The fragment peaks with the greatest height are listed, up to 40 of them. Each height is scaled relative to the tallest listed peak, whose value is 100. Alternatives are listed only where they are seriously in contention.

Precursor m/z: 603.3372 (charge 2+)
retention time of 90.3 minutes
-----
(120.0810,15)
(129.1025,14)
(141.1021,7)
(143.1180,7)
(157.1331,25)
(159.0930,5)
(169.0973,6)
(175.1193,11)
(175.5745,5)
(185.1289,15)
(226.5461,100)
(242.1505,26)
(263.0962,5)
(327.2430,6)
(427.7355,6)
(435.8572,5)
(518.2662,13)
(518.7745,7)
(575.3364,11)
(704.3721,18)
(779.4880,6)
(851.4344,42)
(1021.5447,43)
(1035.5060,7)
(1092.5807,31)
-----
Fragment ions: 120.0810 [F immonium], 157.1331 [a2+], 159.0930 [W immonium], 175.1193 [y1+], 185.1289 [b2+], 242.1505 [b3+], 575.3364 [y4+], 704.3721 [y5+], 851.4344 [y6+], 1021.5447 [y8+], 1092.5807 [y9+]
Peptide: IAGLFETWLR (99%)
Modified residues: none | Formula: C58H88N14O14 | Calculated mass: 1204.6604 Da | Mass error: -0.5 ppm | Intensity explained: 55% | Cleavages seen: 7 of 9 | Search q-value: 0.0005 | Protein: SGNH hydrolase-type esterase domain-containing protein (FOMPIDRAFT_1157607, S8EH10) | Protein positions: 350-359 | Observed mass: 1204.660 Da | Stretches of unproven order: T7-L9

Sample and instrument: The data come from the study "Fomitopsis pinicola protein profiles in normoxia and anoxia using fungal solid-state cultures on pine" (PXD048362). Biological source: Fomitopsis pinicola. Cleaved with trypsin. Instrument: Orbitrap Exploris 480.